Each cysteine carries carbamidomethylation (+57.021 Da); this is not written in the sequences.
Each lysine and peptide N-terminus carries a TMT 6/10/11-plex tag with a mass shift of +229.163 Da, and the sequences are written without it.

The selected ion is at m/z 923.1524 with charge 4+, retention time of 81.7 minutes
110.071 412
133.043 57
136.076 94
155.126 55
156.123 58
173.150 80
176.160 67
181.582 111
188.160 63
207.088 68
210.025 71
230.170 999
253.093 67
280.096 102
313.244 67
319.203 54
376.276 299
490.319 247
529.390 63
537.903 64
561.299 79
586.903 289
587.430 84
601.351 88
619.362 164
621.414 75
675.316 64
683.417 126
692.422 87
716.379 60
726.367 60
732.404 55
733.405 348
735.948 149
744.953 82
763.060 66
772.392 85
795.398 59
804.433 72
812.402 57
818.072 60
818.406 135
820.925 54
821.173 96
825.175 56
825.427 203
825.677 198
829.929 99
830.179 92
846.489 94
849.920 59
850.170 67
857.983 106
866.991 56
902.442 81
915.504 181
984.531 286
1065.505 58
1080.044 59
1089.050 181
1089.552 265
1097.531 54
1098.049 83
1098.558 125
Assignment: KIKDS[Phospho]NDEDDS[Phospho]YDHS[Phospho]S[Phospho]INENK (confidence 40%); else KIKDS[Phospho]NDEDDSY[Phospho]DHS[Phospho]S[Phospho]INENK (confidence 20%); else KIKDS[Phospho]NDEDDS[Phospho]Y[Phospho]DHSS[Phospho]INENK (confidence 20%); else KIKDS[Phospho]NDEDDS[Phospho]Y[Phospho]DHS[Phospho]SINENK (confidence 15%)
The peaks do not settle the modification site.
From protein: Transcription elongation factor SPT6, putative (PF3D7_1406200, Q8IM32); Protein's organism: Plasmodium falciparum
Ions assigned, assuming the first:
y1: 376.276
y2: 490.319
y3: 619.362
y4: 733.405
y5: 846.489
b1: 587.430
b3²⁺: 529.390
b4²⁺: 586.903
y3-H2O: 601.351
y4-NH3: 716.379
y6-H3PO4: 915.504
b5-H3PO4²⁺: 621.414
b7-H3PO4²⁺: 735.948
b9-H3PO4²⁺: 857.983
immonium H: 110.071
immonium Y: 136.076
tag ion: 230.170

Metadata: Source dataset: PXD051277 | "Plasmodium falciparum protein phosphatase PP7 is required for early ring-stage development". The specimen is from Plasmodium falciparum 3D7. Recorded for this sample: strain: 3D7 DiCre PP7-HA:loxP; material: schizonts (saponin-lysed parasite pellet); medium: RPMI 1640 with Albumax II in human erythrocytes; extract: SMOAC phosphopeptide enrichment, basic reversed-phase fractionation; tmt channels: vehicle (DMSO) vs rapamycin-induced PP7 disruption, 5 each; fraction: fraction 4. enzyme=trypsin. Spectra were recorded on Orbitrap Eclipse using HCD fragmentation.